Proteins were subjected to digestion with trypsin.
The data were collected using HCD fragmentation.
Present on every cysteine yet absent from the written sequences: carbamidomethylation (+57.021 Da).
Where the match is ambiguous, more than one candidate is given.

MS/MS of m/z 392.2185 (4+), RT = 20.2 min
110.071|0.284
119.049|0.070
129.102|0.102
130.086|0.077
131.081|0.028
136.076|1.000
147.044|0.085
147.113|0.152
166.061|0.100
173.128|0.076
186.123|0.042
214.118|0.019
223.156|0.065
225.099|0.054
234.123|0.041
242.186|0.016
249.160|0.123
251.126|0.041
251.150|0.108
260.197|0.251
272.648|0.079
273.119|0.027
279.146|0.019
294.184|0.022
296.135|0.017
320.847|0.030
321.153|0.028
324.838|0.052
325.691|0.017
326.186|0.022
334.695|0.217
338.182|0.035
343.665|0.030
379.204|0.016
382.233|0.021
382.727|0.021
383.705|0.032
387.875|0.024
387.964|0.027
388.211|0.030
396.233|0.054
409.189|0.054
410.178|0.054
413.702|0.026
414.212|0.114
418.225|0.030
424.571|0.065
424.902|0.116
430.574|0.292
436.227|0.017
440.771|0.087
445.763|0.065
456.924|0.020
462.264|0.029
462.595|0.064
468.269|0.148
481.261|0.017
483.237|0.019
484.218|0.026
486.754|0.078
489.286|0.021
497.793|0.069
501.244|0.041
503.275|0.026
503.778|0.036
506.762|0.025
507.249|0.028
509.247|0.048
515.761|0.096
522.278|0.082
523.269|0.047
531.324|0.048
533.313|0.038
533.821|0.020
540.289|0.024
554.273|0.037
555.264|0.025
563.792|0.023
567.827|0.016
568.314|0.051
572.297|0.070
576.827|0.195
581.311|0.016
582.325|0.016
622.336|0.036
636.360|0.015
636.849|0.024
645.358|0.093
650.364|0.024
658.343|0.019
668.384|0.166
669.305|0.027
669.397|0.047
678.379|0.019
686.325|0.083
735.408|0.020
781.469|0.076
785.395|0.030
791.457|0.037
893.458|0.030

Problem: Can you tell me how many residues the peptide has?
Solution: 13 residues.

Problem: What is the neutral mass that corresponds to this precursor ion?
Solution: (m/z − 1.00728) × 4 = 1564.845 Da.

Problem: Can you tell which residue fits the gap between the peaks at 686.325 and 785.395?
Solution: Between the peaks lies a gap of 99.070, matching valine (V), for which the residue mass is 99.068.

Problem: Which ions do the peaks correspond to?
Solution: imm Y at 136.08; y11+++ at 430.57; imm H at 110.07; y2 at 260.20; y5++ at 334.70; y10++ at 576.83; y5 at 668.38; y1 at 147.11; y12+++ at 468.27; a2 at 249.16; b3 at 414.21; int IH at 251.15; y1-H2O at 129.10; y11++ at 645.36; y7++ at 440.77; b6 at 686.33; int LHRD at 522.28; y1-NH3 at 130.09; y6 at 781.47; y8++ at 497.79; int IH-CO at 223.16; int HSAN at 410.18; int HS at 225.10; y10-NH3++ at 568.31; y4 at 531.32; int NV-CO at 186.12; b4++ at 251.13; b4 at 501.24; y9++ at 533.31; b5-H2O at 554.27; int IHS at 338.18; b6++ at 343.67; b7 at 785.40; int SAN at 273.12; prec-NH3++++ at 387.96; b6-NH3 at 669.31; y11-NH3++ at 636.85; y7+++ at 294.18; y5-NH3++ at 326.19; y6-NH3++ at 382.73; y6-H2O++ at 382.23; int NV at 214.12; b4-H2O at 483.24; b11+++ at 436.23; y5-H2O++ at 325.69; int HSA at 296.14; y10-H2O++ at 567.83; y2-H2O at 242.19

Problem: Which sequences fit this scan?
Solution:
#1 YIHSANVLHRDLK, probability 99%

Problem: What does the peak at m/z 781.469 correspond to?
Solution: m/z 781.469 is identified as y6, representing the last 6 residues (LHRDLK), charge 1+.

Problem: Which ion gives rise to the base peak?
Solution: The m/z 136.076 peak is imm Y, meaning the immonium ion of tyrosine.